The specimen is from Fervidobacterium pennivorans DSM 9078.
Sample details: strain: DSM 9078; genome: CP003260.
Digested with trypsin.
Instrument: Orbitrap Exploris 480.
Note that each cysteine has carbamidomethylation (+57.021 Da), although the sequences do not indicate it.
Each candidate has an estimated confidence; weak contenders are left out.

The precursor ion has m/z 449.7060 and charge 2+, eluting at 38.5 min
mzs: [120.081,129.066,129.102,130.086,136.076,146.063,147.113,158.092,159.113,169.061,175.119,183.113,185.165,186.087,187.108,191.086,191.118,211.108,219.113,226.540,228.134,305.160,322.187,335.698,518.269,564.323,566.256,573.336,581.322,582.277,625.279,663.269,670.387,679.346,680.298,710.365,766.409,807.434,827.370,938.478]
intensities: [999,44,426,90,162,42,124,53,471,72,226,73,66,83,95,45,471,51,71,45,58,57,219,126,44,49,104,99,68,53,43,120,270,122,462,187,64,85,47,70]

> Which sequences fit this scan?
AFNDEFR [0.99]

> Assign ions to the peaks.
imm F at 120.081 | y1-NH3 at 158.092 | y1 at 175.119 | a2 at 191.118 | b2 at 219.113 | a3 at 305.160 | y2 at 322.187 | y4 at 566.256 | y5-NH3 at 663.269 | y5 at 680.298 | y6 at 827.370

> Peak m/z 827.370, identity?
That's y6 at m/z 827.370, in other words the last 6 residues (FNDEFR), charge 1+.

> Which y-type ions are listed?
y1, y2, y4, y5 and y6.

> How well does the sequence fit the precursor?
Using the theoretical m/z of 449.7063, one obtains an error of -0.7 ppm.

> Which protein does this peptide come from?
pullulanase (Ferpe_1793, H9UEA3), residues 595 to 601.